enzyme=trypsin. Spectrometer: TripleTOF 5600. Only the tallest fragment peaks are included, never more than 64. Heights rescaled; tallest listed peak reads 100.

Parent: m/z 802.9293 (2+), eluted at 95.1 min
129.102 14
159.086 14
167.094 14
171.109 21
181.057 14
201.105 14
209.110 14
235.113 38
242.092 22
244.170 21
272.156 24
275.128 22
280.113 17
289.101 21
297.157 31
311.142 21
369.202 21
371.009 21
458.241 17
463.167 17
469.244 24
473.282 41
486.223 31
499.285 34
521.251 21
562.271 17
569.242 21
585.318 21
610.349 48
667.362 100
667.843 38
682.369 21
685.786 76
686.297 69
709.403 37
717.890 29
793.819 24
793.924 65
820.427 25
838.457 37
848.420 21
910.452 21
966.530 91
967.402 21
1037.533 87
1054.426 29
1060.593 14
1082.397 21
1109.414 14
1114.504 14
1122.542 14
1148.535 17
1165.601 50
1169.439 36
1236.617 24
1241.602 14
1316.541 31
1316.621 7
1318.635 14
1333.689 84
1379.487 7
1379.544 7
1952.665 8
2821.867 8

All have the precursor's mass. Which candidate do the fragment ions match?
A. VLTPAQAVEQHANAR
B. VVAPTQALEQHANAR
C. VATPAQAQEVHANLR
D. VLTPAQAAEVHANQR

C, peptide VATPAQAQEVHANLR. Matched fragment ions of the b and y series: 1 for A, 0 for B, 11 for C and 1 for D.

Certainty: 99%
Marked peaks:
y12²⁺	667.36
y8	966.53
y9	1037.53
y12	1333.69
p-H2O²⁺	793.92
y10	1165.60
y5	610.35
y4	473.28
y6	709.40
y7	838.46
internal PAQ	297.16
y13²⁺	717.89
y7-H2O	820.43
b3	272.16
a3	244.17